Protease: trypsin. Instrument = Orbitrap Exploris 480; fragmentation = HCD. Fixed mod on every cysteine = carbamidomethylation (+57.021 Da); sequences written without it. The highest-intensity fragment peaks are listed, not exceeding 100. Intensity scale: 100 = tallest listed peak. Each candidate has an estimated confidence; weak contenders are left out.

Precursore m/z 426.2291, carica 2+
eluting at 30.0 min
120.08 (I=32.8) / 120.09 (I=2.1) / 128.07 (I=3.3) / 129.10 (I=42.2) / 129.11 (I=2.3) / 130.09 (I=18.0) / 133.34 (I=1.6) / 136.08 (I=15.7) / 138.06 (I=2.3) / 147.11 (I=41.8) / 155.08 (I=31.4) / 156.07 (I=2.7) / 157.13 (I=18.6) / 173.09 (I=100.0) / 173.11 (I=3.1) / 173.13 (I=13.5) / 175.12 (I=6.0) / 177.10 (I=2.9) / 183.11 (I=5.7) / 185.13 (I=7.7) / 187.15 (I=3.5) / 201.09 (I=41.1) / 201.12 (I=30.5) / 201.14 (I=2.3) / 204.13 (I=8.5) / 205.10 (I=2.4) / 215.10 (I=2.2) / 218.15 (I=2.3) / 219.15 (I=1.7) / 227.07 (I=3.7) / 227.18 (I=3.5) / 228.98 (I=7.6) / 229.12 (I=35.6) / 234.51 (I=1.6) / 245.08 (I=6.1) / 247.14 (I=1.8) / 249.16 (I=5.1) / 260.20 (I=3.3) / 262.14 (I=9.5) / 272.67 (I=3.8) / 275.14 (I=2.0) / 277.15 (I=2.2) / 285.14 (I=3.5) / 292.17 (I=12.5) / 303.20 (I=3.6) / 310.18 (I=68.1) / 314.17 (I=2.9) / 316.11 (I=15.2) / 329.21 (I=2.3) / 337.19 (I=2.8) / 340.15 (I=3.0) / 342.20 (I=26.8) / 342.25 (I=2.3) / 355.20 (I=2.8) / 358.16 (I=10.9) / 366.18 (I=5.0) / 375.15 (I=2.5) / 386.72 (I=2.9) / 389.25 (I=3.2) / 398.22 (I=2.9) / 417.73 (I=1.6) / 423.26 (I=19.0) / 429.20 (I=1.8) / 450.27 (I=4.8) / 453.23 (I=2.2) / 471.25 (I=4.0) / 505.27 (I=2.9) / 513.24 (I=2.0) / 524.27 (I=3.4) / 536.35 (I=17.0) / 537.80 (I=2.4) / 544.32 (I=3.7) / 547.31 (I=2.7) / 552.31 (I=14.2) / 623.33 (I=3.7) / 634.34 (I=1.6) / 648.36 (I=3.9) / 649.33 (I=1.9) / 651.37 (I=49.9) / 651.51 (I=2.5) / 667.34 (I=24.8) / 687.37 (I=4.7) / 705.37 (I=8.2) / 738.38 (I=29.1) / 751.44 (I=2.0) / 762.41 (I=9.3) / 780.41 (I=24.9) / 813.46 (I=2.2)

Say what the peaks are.
147.11: y1 +K, 310.18: y2 +Y, 423.26: y3 +L, 536.35: y4 +L, 651.37: y5 +D, 780.41: y6 +E, 201.09: b2 +AE, 316.11: b3 +D, 429.20: b4 +L, 129.10: y1-H2O, 130.09: y1-NH3, 292.17: y2-H2O, 634.34: y5-NH3, 762.41: y6-H2O, 524.27: b5-H2O, 173.09: a2, 201.12: internal DL-CO, 227.07: internal ED-H2O, 227.18: internal LL, 229.12: internal DL, 245.08: internal ED, 249.16: internal LY-CO, 277.15: internal LY, 340.15: internal EDL-H2O, 342.20: internal DLL, 358.16: internal EDL, 471.25: internal EDLL, 505.27: internal DLLY, 136.08: Imm-Y

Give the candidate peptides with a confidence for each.
AEDLLYK (prob. 99%)

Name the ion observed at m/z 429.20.
You are looking at b4 at m/z 429.20, which corresponds to the first 4 residues (AEDL), charge 1+.